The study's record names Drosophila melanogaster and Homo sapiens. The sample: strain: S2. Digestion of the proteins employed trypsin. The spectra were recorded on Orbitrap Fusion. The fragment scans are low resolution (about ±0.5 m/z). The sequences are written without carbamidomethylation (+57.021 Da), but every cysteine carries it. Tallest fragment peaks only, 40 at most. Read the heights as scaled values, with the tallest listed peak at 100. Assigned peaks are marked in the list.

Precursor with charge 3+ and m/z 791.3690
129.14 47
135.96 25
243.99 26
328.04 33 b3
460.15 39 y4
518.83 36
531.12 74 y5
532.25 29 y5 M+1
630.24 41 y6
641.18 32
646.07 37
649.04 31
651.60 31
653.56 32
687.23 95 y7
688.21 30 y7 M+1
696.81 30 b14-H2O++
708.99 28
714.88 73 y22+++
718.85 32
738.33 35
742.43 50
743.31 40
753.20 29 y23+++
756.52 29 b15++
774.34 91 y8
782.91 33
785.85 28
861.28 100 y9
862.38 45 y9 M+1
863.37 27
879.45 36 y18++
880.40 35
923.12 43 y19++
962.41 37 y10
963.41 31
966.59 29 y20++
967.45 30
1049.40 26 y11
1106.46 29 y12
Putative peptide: DDPLSSHKEEGAGSTSSGVATSPR
Posterior probability: 99%
Elemental formula: C95H154N30O41
Calculated mass: 2371.0888 Da
Bonds covered: 15 of 23
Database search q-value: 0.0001
Source protein: Paired amphipathic helix protein Sin3a (Sin3A, A0A0B4K765)
Observed mass: 2371.085 Da